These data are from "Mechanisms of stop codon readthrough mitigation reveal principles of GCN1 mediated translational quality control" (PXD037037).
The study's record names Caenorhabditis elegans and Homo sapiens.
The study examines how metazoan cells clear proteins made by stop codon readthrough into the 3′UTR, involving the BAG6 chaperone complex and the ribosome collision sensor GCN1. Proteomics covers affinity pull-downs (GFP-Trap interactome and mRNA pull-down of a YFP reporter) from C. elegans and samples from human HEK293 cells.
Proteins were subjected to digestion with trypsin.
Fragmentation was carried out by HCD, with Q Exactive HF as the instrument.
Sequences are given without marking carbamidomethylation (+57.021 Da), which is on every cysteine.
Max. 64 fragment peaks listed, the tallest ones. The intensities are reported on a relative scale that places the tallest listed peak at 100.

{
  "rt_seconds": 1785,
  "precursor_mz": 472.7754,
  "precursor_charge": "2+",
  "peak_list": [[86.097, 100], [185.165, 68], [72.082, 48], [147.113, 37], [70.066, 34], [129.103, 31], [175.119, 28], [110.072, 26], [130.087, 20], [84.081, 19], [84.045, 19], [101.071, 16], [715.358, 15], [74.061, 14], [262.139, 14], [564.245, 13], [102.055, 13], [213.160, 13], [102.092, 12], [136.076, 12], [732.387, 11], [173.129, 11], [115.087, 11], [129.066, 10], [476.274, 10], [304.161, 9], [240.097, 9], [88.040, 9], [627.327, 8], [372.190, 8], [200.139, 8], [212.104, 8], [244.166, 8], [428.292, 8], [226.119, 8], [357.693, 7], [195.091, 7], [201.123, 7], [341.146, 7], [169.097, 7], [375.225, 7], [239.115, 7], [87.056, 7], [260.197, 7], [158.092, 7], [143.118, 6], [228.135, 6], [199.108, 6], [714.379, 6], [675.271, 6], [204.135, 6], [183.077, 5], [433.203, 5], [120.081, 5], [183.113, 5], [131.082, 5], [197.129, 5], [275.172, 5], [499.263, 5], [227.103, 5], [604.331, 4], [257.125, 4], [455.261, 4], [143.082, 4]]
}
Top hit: LVQQTIDK
Posterior probability: 99%
Competing matches: n/a
Molecular formula: C41H73N11O14 | Calculated mass: 943.5338 Da | From protein: Pumilio domain-containing protein 5 (puf-5, Q20757) | Order not shown by the fragments: L1-V2
Fragment ions: 72.082 -> imm. V, 74.061 -> imm. T, 84.045 -> imm. Q-17, 84.081 -> imm. K-17, 86.097 -> imm. L/I, 88.040 -> imm. D, 101.071 -> imm. Q, 129.103 -> y1-18, 130.087 -> y1-17, 147.113 -> y1, 185.165 -> a2, 200.139 -> int(VQ-28), 213.160 -> b2, 228.135 -> int(VQ), 257.125 -> int(QQ), 262.139 -> y2, 357.693 -> y6-18^2+, 375.225 -> y3, 476.274 -> y4, 604.331 -> y5, 714.379 -> y6-18, 715.358 -> y6-17, 732.387 -> y6